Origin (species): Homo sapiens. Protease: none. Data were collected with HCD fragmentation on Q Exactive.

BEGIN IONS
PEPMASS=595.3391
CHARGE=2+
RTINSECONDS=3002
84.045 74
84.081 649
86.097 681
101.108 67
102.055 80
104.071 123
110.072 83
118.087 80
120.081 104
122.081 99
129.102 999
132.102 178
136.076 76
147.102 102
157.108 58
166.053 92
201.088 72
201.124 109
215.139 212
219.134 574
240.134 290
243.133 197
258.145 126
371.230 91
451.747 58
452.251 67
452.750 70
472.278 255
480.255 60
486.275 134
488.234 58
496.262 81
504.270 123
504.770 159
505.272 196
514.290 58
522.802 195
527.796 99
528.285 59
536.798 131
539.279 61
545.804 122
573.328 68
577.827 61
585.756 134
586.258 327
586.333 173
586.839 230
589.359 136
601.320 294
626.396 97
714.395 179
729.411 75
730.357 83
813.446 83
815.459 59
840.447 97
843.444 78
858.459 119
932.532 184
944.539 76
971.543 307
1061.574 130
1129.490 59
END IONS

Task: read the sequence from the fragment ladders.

The precursor ion (m/z 595.3391, charge 2+) has a neutral mass of 1188.664 Da.

In the y series, reading runs from the C-terminus and begins at water plus a proton (19.018):
y1 118.087: +99.069 = V
y2 219.134: +101.047 = T
y? 589.359: +370.225 = residues left unassigned
y? 932.532: +343.173 = residues left unassigned
y? 1061.574: +129.042 = E
Spacing between the final y ion and MH+: 128.10 = K

The b-ion series, read from the N-terminus, with a start of 1.007 (one proton):
b2 258.145: +257.138 = a gap consistent with E + K, or R + T
b4 488.234: +230.089 = a gap consistent with E + T, or M + V
b5 601.320: +113.086 = L/I
b6 729.411: +128.091 = K
b7 858.459: +129.048 = E
b8 971.543: +113.084 = L/I
Subtracting water and the last b ion from MH+: 200.12 = a gap consistent with L/I + S, or T + V

The steps fix KE[230.089 Da]LKELTV, where a mass stands for residues that they leave open. L is written for L/I.

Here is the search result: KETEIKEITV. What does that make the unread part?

- TE: calculated 230.090, observed 230.089
The peptide's calculated mass is 1188.660 Da.

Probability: 99%
Marked peaks:
E-H2O immonium: 84.05
K-NH3 immonium: 84.08
L/I immonium: 86.10
a1: 101.11
E immonium: 102.06
y1: 118.09
y2-H2O: 201.12
y2: 219.13
b2-H2O: 240.13
b2: 258.15
int EIK: 371.23
int TEIK: 472.28
b8^2+: 486.28
b4: 488.23
b9-H2O^2+: 527.80
b9-NH3^2+: 528.29
b9^2+: 536.80
a5: 573.33
parent-H2O^2+: 586.33
parent-H2O^2+ isotope: 586.84
y5: 589.36
b5: 601.32
b6: 729.41
b7-H2O: 840.45
b7: 858.46
y8: 932.53
b8: 971.54
y9: 1061.57